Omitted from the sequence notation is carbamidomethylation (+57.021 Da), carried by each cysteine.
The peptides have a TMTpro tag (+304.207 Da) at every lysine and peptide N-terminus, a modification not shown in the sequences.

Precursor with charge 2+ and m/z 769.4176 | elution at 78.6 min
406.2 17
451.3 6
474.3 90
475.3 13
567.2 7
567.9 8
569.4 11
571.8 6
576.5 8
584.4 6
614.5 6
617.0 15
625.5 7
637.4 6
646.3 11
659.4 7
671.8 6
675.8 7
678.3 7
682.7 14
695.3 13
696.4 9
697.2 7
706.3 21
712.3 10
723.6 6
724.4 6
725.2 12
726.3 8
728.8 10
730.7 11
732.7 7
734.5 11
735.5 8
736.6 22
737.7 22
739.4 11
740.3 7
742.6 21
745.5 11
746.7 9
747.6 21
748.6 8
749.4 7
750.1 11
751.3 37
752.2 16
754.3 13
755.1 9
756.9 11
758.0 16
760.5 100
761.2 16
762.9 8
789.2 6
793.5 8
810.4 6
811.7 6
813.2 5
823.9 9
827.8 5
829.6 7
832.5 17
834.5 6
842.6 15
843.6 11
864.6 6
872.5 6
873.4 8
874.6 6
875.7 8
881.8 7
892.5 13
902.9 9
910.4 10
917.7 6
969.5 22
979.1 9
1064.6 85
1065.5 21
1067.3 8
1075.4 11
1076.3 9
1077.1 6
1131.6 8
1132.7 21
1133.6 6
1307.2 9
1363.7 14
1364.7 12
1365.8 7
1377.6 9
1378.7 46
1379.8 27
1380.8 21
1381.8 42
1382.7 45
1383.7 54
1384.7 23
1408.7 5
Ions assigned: {"474.3": "y4", "646.3": "y6", "745.5": "y7", "832.5": "y8", "969.5": "y9", "1132.7": "y10", "406.2": "b1", "569.4": "b2", "706.3": "b3", "793.5": "b4", "892.5": "b5", "1064.6": "b7", "1363.7": "b10", "678.3": "a3", "864.6": "a5", "760.5": "p-H2O^2", "475.3": "y4 iso1", "1065.5": "b7 iso1", "1364.7": "b10 iso1"}
Proposed sequence: TYHSVGDSVLR (prob. 99%)
Elemental formula: C61[13C]7H109N17[15N]2O21 | Mass error: -0.9 ppm | Explained intensity: 34% | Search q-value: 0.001 | Order not shown by the fragments: G6-D7, S8-L10

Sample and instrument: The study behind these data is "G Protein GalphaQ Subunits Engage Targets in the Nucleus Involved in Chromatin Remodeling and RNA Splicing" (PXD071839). Source organism: Homo sapiens. Proximity labeling screen to identify signaling partners of the G protein alpha subunit Galphaq in HEK293A cells using TurboID fused to wild-type or constitutively active (Q209L) Galphaq, with a plasma membrane-targeted TurboID-CaaX as a non-specific control, each in triplicate. Biotinylated proteins were captured by streptavidin and quantified by TMT10plex multiplexed LC-MS/MS. Recorded for this sample: strain: HEK293A; material: cells; extract: streptavidin pulldown of biotinylated proteins; multiplexed conditions: Galphaq(Q209L)-TurboID, Galphaq(wild type)-TurboID, TurboID-CaaX control. Digestion: trypsin. Mass spectrometer Orbitrap Fusion, fragmentation CID. Low-resolution MS/MS; allow 0.5 m/z on fragment masses.